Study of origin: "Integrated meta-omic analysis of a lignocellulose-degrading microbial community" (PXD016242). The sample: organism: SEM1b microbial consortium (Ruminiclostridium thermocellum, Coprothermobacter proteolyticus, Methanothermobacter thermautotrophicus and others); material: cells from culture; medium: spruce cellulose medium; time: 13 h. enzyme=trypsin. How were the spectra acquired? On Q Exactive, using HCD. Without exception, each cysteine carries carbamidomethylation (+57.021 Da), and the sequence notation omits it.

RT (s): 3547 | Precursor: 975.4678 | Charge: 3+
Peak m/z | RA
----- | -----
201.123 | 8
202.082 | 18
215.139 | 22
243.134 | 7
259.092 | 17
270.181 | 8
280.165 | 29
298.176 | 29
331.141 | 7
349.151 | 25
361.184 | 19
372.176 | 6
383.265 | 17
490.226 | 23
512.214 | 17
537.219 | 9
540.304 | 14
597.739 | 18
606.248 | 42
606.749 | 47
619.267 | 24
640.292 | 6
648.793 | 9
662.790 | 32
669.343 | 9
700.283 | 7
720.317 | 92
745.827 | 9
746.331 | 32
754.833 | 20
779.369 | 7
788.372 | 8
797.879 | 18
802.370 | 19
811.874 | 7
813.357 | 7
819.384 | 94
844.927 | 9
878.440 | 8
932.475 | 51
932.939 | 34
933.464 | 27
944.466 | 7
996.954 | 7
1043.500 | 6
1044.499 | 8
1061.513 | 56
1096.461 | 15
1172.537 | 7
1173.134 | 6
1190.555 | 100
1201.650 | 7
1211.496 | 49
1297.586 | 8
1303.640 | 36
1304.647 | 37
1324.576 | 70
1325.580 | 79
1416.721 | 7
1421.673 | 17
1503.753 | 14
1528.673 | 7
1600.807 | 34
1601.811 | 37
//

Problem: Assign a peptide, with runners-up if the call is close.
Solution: NSFYYHFHDIPSLIEEIVTEEADR (very high)

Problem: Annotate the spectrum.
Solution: int SL at 201.123 | b_2 at 202.082 | int IE-CO at 215.139 | int IE at 243.134 | int EE at 259.092 | int IPS-H2O at 280.165 | int IPS at 298.176 | b_3-H2O at 331.141 | b_3 at 349.151 | y_3 at 361.184 | int IEE at 372.176 | y_4 at 490.226 | b_4 at 512.214 | int HFHD at 537.219 | int PSLIE at 540.304 | b_9-NH3 2+ at 597.739 | b_9 2+ at 606.248 | b_9 2+ 13C at 606.749 | y_5 at 619.267 | b_10 2+ at 662.790 | int PSLIEE at 669.343 | y_6 at 720.317 | b_12-H2O 2+ at 745.827 | b_12 2+ at 754.833 | y_7 at 819.384 | y_8 at 932.475 | b_16 2+ at 996.954 | y_9-H2O at 1043.500 | y_9-H2O 13C at 1044.499 | y_9 at 1061.513 | b_8 at 1096.461 | y_10-H2O at 1172.537 | y_10 at 1190.555 | b_9 at 1211.496 | y_11 at 1303.640 | y_11 13C at 1304.647 | b_10 at 1324.576 | b_10 13C at 1325.580 | y_12 at 1416.721 | y_13 at 1503.753 | y_14 at 1600.807 | y_14 13C at 1601.811